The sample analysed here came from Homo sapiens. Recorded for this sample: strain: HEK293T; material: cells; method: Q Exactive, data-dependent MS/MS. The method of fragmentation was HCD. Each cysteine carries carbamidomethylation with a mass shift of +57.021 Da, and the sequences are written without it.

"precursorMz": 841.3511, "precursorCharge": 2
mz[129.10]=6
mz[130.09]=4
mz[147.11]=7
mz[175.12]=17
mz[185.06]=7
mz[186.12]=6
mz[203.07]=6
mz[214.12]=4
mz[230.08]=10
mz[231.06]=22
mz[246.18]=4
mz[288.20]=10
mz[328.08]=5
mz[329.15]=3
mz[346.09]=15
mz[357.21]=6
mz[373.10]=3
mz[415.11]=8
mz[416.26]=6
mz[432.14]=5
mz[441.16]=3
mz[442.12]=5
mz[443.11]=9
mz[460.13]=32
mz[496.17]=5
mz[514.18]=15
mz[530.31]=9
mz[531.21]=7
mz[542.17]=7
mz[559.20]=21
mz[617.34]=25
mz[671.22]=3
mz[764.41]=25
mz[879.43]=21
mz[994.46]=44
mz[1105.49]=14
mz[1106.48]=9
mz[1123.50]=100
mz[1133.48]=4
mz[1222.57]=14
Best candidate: DDDNVEDDFSNQLR
P(correct): 0.99
Mods: none
Elemental formula: C67H100N20O31
Calculated monoisotopic mass: 1680.6863 Da
Source protein: 26S proteasome complex subunit SEM1 (SEM1, P60896)
Protein's organism: Homo sapiens
Residues whose order the peaks leave open: none
Assignments: {"175.12": "y1+", "288.20": "y2+", "416.26": "y3+", "530.31": "y4+", "617.34": "y5+", "764.41": "y6+", "879.43": "y7+", "994.46": "y8+", "1123.50": "y9+", "1222.57": "y10+", "231.06": "b2+", "346.09": "b3+", "460.13": "b4+", "559.20": "b5+", "1105.49": "y9-H2O+", "1106.48": "y9-NH3+", "328.08": "b3-H2O+", "442.12": "b4-H2O+", "443.11": "b4-NH3+", "542.17": "b5-NH3+", "671.22": "b6-NH3+", "203.07": "a2+", "432.14": "a4+", "531.21": "a5+", "186.12": "int. NV-CO", "214.12": "int. NV", "230.08": "int. DN", "329.15": "int. DNV"}